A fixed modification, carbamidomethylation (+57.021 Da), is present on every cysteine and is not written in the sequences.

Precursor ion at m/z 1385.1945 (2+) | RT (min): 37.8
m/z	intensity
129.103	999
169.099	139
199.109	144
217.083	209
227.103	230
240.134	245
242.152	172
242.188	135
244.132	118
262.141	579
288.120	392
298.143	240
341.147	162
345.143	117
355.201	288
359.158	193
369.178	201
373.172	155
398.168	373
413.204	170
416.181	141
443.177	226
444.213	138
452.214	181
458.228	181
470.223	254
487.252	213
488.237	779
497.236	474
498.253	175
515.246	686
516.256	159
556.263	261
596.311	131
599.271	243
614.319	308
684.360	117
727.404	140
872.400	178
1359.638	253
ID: GVSEAAVLKPSEELPAEATSSVEPEKD
Chance of being right: 90%
Mods: none
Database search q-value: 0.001
Protein: SR-related and CTD-associated factor 4 (SCAF4, O95104)
Organism: Homo sapiens
Neutral mass: 2768.374 Da
Order not shown by the fragments: G1-S3, K9-L14, P15-E23, P24-E25, K26-D27
Fragment annotation: 262.141 = y2 | 488.237 = y4 | 1359.638 = y13 | 244.132 = b3 | 373.172 = b4 | 444.213 = b5 | 515.246 = b6 | 614.319 = b7 | 727.404 = b8 | 470.223 = y4-H2O | 599.271 = y5-H2O | 872.400 = y8-H2O | 497.236 = b6-H2O | 596.311 = b7-H2O | 129.103 = a2 | 487.252 = a6 | 169.099 = PA internal | 199.109 = EP-CO internal | 217.083 = SE internal | 227.103 = EP internal | 242.152 = AAV internal | 242.188 = LK internal | 288.120 = SEA internal | 298.143 = PAE internal | 355.201 = PEK internal | 359.158 = SEAA internal | 369.178 = PAEA internal | 413.204 = SVEP internal | 443.177 = PSEE internal | 556.263 = PSEEL internal

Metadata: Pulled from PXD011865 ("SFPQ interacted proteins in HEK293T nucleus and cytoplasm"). The sample under study is from Homo sapiens. The sample: strain: HEK293T; material: cytoplasmic fraction; extract: anti-SFPQ immunoprecipitation. For digestion, trypsin was used. Spectra from LTQ Orbitrap Elite, fragmentation method HCD.